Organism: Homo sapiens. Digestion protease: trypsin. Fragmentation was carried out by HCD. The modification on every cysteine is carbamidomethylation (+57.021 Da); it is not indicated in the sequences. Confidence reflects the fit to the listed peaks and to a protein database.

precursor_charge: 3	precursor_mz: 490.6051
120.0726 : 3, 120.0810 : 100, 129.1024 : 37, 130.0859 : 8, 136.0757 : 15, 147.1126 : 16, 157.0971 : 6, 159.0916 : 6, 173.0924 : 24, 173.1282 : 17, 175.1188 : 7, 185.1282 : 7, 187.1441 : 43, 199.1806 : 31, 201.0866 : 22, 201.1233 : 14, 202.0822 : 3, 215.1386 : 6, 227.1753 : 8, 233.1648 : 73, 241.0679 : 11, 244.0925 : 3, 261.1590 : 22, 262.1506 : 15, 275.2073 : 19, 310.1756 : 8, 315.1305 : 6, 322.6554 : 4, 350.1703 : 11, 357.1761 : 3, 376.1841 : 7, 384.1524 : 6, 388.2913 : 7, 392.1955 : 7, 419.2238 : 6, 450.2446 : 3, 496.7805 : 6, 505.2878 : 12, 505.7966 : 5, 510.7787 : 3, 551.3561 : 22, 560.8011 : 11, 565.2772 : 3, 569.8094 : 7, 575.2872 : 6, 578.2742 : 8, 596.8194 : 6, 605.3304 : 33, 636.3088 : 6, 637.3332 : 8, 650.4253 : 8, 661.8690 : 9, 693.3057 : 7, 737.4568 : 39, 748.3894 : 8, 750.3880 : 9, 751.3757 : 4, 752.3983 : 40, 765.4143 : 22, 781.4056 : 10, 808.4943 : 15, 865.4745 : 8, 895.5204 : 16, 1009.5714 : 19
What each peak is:
y1 +K 147.1126
y2 +K 275.2073
y3 +I 388.2913
y4 +Y 551.3561
y5 +V 650.4253
y6 +S 737.4568
y7 +A 808.4943
y8 +S 895.5204
y9 +N 1009.5714
y9^2 505.2878
y10^2 +E 569.8094
y11^2 +A 605.3304
y12^2 +L 661.8690
b2 +FL 261.1590
b5 +AEN 575.2872
y1-H2O 129.1024
y1-NH3 130.0859
y9-NH3^2 496.7805
y10-H2O^2 560.8011
y11-NH3^2 596.8194
a2 233.1648
AE-CO internal 173.0924
LA internal 185.1282
AE internal 201.0866
NS internal 202.0822
EN internal 244.0925
AEN internal 315.1305
SVY internal 350.1703
immonium F 120.0810
immonium Y 136.0757
Candidates, best first:
#1 FLAENSASVYIKK	0.99
Mods: none; Formula: C68H108N16O20; Intensity explained: 62%; Cleavages seen: 12 of 12; Protein: Cullin-3 (CUL3, Q13618); Location: 224-236; Precursor neutral mass: 1468.793 Da; Order taken from the database: none